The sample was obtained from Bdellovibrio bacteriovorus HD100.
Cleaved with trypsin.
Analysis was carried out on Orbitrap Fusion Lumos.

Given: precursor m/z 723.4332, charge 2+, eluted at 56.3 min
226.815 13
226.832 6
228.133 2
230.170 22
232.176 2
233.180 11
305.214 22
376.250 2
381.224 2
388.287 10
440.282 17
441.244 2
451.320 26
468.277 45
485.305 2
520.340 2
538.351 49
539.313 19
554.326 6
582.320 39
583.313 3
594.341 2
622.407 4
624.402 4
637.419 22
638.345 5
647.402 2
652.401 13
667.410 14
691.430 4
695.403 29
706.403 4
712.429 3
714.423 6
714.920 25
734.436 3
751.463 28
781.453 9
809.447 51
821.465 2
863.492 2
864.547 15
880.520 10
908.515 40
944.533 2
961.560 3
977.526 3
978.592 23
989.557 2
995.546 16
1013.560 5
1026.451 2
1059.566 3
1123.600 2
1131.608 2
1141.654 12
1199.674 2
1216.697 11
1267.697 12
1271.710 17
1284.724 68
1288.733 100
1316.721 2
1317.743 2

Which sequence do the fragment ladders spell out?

At charge 2+, a precursor m/z of 723.4332 gives a neutral mass of 1444.852 Da.

Start at 19.018 (water plus a proton) and follow the y series from the C-terminus:
y1 451.320: +432.302 = K(+304.21)
y2 538.351: +87.031 = S
y3 637.419: +99.068 = V
y4 751.463: +114.044 = N
y5 864.547: +113.084 = L/I
y6 978.592: +114.045 = N
Last y -> MH+ (whole peptide): 467.27 = Y with the terminal +304.21

b series | from N-terminus | start H+ (1.007):
b1 468.277: +467.270 = Y with the terminal +304.21
b2 582.320: +114.043 = N
b3 695.403: +113.083 = L/I
b4 809.447: +114.044 = N
b5 908.515: +99.068 = V
b6 995.546: +87.031 = S
How far from the last b ion to MH+ minus water? 432.30 = K(+304.21)

The match is (tmtpro)-YNLNVSK(tmtpro) (calculated mass 1444.854 Da). Telling L from I takes more than these masses.

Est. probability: 99%
Peak identities: [(228.133, "int NL"), (305.214, "cleaved tag"), (440.282, "a1"), (441.244, "int NLNV"), (451.320, "y1"), (468.277, "b1"), (520.340, "y2-H2O"), (538.351, "y2"), (554.326, "a2"), (582.320, "b2"), (637.419, "y3"), (667.410, "a3"), (695.403, "b3"), (714.423, "precursor-H2O++"), (714.920, "precursor-NH3++"), (734.436, "y4-NH3"), (751.463, "y4"), (781.453, "a4"), (809.447, "b4"), (864.547, "y5"), (880.520, "a5"), (908.515, "b5"), (961.560, "y6-NH3"), (978.592, "y6"), (995.546, "b6")]